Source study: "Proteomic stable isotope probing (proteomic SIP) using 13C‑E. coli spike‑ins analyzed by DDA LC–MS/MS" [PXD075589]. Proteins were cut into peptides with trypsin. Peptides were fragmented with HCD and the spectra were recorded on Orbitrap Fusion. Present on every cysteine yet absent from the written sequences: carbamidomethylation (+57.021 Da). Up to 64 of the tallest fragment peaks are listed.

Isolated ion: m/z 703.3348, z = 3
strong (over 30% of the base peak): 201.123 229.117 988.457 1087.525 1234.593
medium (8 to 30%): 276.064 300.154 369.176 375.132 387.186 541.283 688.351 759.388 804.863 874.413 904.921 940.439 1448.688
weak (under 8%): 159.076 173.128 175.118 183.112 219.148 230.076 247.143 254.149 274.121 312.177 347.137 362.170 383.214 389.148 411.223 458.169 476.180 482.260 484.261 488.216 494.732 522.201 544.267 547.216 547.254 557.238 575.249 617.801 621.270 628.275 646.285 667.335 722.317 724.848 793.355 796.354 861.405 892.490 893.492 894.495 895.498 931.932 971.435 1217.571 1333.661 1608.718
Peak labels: y1 (175.118), y2 (312.177), y3 (383.214), y4 (484.261), y5 (541.283), y6 (688.351), y7 (759.388), y9 (988.457), y9^2 (494.732), y10 (1087.525), y10^2 (544.267), y11^2 (617.801), y12 (1333.661), y12^2 (667.335), y13 (1448.688), y13^2 (724.848), b8 (874.413), b11 (1234.593), y9-17 (971.435), b11-17 (1217.571), internal-GT (159.076), internal-S[-18.0106]L (183.112), internal-VF-28 (219.148), internal-ND (230.076), internal-VF (247.143), internal-AS[-18.0106]L (254.149), internal-DVF (362.170)
Peptide call: YWAS[-18.0106]LGDVFVNDAFGTAHR
Estimated confidence: 80%